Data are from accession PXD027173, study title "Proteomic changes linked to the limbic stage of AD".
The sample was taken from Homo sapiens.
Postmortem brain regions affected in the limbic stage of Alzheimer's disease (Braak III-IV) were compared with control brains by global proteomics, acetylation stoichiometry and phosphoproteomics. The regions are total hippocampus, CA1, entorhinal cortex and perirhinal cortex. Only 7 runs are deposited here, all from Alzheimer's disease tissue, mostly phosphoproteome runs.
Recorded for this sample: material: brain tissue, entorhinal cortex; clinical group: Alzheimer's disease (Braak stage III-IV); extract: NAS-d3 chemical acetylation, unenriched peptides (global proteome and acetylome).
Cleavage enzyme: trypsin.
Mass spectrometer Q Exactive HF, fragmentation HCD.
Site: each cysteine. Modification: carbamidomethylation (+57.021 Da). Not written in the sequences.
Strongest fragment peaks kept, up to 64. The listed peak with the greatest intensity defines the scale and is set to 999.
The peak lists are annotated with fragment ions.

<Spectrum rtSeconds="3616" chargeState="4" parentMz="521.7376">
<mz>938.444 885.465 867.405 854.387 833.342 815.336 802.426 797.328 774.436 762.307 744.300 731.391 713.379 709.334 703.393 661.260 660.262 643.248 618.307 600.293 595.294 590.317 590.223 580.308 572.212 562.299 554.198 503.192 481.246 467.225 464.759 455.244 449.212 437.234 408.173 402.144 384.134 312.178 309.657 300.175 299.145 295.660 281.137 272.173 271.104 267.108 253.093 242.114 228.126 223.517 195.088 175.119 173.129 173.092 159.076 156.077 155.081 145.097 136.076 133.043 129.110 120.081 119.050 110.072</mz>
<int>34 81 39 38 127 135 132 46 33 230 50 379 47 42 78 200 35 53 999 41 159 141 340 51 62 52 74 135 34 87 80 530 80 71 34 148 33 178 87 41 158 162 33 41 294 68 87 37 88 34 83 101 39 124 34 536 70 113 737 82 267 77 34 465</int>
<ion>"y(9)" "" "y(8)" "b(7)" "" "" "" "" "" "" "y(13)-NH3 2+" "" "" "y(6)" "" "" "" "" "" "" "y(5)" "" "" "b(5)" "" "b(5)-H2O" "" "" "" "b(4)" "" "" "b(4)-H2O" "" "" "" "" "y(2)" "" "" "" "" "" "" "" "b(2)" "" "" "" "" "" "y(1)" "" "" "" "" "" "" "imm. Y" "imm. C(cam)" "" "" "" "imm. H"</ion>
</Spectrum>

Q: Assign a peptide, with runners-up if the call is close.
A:
1) HEVTICNYEASANPADHR | 0.99